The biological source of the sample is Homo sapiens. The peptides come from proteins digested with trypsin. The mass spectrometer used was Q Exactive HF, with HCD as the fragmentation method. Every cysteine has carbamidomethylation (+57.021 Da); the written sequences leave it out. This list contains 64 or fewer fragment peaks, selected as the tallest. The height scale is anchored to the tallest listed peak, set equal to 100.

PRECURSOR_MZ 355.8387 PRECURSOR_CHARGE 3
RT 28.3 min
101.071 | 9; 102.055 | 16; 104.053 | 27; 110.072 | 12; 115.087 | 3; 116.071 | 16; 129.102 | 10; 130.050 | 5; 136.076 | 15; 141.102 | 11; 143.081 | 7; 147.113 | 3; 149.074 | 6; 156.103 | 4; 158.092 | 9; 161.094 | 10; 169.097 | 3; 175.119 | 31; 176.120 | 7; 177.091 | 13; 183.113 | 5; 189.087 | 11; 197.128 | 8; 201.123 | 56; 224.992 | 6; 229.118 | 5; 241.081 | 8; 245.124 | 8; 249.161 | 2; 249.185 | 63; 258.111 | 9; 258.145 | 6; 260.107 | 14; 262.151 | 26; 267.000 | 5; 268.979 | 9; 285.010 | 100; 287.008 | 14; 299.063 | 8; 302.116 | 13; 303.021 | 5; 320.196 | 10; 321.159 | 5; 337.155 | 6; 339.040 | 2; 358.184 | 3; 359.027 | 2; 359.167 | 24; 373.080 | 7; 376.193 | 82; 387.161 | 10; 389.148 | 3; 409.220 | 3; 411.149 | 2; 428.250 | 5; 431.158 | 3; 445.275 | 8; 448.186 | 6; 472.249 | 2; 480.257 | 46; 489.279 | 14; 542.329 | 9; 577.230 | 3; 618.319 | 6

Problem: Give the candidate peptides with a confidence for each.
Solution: STMQELNSR (confident)

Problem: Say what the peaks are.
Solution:
* 101.071 = imm. Q
* 102.055 = imm. E
* 104.053 = imm. M
* 158.092 = y1-NH3
* 161.094 = a2
* 175.119 = y1
* 189.087 = b2
* 245.124 = y2-NH3
* 262.151 = y2
* 302.116 = b3-H2O
* 358.184 = y3-H2O
* 359.167 = y3-NH3
* 376.193 = y3
* 389.148 = int(MQE)
* 431.158 = b4-NH3
* 448.186 = b4
* 472.249 = y4-NH3
* 489.279 = y4
* 577.230 = b5
* 618.319 = y5

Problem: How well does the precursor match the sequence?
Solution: By calculation the m/z is 355.8380, which means an error of +2.1 ppm.